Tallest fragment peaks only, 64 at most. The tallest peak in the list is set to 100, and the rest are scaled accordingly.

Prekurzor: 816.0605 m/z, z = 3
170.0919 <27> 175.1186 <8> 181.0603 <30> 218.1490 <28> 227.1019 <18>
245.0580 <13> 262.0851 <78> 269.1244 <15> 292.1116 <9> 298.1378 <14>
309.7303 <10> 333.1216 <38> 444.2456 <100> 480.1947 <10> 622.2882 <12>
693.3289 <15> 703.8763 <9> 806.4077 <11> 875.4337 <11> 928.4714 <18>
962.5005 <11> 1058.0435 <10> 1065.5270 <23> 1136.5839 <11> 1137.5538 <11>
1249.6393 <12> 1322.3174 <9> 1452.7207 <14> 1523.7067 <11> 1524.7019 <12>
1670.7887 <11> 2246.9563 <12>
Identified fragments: y2 218.1490, y4 444.2456, y9 928.4714, y10 1065.5270, y11 1136.5839, y12 1249.6393, b2 262.0851, b3 333.1216, b4 480.1947, b2-NH3 245.0580, b3-CH4SO 269.1244, internal PE 227.1019, internal PEA 298.1378
Best match: NM(+15.99)AFAFDIDGVLAHGNEAIPEAK, 0.90
Theoretical neutral mass: 2445.1635 Da; Precursor mass error: -1.5 ppm; Share of listed intensity explained: 61%; Bond coverage: 9 of 22; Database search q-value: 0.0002; From protein: Uncharacterized protein (ASPBRDRAFT_52813, A0A1L9UTF4); Protein's organism: Aspergillus brasiliensis

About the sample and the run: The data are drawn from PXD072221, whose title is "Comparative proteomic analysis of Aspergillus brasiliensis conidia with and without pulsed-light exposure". Sample organism: Aspergillus brasiliensis CBS 101740. The protein sample was treated with trypsin for digestion. For these measurements the instrument was Q Exactive HF.